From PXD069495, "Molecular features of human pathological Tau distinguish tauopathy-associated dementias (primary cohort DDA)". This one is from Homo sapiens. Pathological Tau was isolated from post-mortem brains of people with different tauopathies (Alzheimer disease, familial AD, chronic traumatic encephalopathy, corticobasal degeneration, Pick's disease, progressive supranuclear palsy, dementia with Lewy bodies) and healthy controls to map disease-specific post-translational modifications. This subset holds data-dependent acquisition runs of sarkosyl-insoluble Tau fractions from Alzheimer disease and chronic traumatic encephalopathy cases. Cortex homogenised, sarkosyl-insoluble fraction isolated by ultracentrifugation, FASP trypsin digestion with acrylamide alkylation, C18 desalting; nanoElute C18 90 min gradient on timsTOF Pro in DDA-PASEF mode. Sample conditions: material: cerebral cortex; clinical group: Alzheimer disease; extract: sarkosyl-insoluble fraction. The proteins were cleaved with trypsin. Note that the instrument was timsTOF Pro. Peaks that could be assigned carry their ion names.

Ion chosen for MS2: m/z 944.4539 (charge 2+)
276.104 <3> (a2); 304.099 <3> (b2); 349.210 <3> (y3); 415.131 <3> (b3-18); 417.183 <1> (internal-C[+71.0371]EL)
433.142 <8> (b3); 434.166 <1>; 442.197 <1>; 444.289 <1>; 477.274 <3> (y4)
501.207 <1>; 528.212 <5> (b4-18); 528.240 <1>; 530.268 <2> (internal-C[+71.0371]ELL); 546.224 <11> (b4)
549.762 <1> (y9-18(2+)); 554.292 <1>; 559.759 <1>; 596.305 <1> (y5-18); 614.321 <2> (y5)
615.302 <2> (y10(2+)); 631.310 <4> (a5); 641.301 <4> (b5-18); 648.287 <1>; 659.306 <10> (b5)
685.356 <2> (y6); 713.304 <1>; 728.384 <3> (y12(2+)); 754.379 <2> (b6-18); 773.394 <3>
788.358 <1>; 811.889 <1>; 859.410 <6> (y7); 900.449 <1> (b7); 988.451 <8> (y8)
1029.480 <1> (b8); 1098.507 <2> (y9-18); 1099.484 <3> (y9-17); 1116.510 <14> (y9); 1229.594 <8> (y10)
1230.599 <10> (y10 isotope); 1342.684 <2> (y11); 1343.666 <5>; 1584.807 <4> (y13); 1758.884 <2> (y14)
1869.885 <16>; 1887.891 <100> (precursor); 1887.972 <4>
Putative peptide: EC[+71.0371]ELLLQEC[+71.0371]AHQTTK 99%
Elemental formula: C78H130N22O28S2
Cleavages seen: 12 of 14
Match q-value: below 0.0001
From protein: SEC14-like protein 2 (SEC14L2, O76054)
Taxon: Homo sapiens
Order not shown by the fragments: T13-K15